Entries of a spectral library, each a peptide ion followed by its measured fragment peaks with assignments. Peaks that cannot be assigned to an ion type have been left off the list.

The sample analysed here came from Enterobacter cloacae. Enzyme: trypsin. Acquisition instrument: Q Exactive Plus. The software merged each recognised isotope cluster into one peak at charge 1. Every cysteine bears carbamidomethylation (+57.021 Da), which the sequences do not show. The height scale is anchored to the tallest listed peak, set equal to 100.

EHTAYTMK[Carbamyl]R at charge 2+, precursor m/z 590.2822
84.045	8	imm(E-H2O)
102.056	5	a1
110.072	28	imm(H)
136.076	8	imm(Y)
175.119	28	y1
239.114	14	a2
249.098	51	b2-H2O
267.109	100	b2
346.219	6	y2
350.145	34	b3-H2O
368.157	10	b3
421.183	11	b4-H2O
525.759	6	y8++
561.279	5	y4-NH3
578.308	16	y4
812.410	32	y6
895.439	8	y7-H2O
896.429	17	y7-NH3
913.457	69	y7
1032.506	15	y8-H2O
Chance of being right: 0.90

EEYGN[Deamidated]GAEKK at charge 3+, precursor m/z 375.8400
84.045	41	imm(E-H2O)
84.082	87	imm(K-NH3)
102.056	9	a1
129.103	49	y1-H2O
130.087	22	y1-NH3
136.076	100	imm(Y)
147.113	58	y1
241.083	6	b2-H2O
275.210	7	y2
324.176	11	y6++
404.255	6	y3
434.220	6	y8++
532.313	20	y5
647.342	12	y6
704.363	52	y7
Chance of being right: 0.99